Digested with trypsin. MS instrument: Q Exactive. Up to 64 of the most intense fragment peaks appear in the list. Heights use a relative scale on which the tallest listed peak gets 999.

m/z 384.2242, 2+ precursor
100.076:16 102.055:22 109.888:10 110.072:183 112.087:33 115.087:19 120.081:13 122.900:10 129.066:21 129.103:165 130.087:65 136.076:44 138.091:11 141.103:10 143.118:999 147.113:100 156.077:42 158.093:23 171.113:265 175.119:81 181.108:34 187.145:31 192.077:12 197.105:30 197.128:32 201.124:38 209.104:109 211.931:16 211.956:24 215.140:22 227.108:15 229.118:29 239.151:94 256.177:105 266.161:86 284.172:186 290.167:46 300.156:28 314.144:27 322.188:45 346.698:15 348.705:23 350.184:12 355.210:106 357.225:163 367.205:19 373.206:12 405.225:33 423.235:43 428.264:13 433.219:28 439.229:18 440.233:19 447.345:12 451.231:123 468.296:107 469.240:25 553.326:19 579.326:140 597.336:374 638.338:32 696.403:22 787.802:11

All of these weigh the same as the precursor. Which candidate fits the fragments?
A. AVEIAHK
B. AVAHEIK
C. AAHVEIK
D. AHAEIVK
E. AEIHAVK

A
Count the b and y ions that match: 9 for A, 5 for B, 3 for C, 4 for D and 4 for E.

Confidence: high, 99%
Marked peaks: 102.055 = immonium E | 110.072 = immonium H | 129.103 = y1-H2O+ | 130.087 = y1-NH3+ | 143.118 = a2+ | 147.113 = y1+ | 171.113 = b2+ | 181.108 = internal AH-CO | 201.124 = internal VE-CO | 209.104 = internal AH | 229.118 = internal VE | 266.161 = y2-H2O+ | 284.172 = y2+ | 290.167 = y5-H2O++ | 300.156 = b3+ | 322.188 = internal IAH | 348.705 = y6++ | 355.210 = y3+ | 451.231 = internal EIAH | 468.296 = y4+ | 579.326 = y5-H2O+ | 597.336 = y5+ | 696.403 = y6+